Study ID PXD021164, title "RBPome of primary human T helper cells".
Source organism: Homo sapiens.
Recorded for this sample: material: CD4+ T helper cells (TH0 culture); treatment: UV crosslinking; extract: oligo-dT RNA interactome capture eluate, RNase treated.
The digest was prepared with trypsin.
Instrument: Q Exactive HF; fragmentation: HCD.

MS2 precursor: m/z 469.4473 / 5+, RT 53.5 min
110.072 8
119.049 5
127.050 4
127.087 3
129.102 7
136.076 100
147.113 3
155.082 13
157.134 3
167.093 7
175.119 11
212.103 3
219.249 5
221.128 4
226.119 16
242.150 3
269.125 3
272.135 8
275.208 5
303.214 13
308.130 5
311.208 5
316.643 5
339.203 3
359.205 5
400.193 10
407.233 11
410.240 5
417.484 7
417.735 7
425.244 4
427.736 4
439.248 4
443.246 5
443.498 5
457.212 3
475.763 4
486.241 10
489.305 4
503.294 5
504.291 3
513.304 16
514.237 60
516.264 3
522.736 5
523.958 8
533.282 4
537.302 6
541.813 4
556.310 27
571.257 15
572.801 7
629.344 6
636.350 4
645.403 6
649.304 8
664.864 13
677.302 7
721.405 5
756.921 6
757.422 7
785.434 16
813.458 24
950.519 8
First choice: RDQNYPGAIAIH(cam)HPNVAEKR
Confidence in the match: strong, 90%
Explained intensity: 71% | Source protein: Protease 1 (P15636) | Residues: 342-361 | Protein's organism: Achromobacter lyticus | Measured neutral mass: 2342.200 Da | Order taken from the database: R1-D2, P14-V16, A17-E18
Assignments: Imm-Y (136.076); b4 (514.237); y15+++ (556.310); y7 (813.458); y14++ (785.434); PGA internal (226.119); PG internal (155.082); y2 (303.214); y11++ (664.864); y1 (175.119); y7++ (407.233); a4 (486.241); b3 (400.193); Imm-H (110.072); b2 (272.135); a5 (649.304); y14+++ (523.958); y8 (950.519); y9++ (572.801); y13++ isotope (757.422); b5 (677.302); y13++ (756.921); y10++ (629.344); y12++ (721.405); y4 (503.294); PGAIA internal (410.240); y8++ (475.763); PG-CO internal (127.087); PN internal (212.103); GAI internal (242.150); AIH(cam)H internal (516.264); PGAI internal (339.203)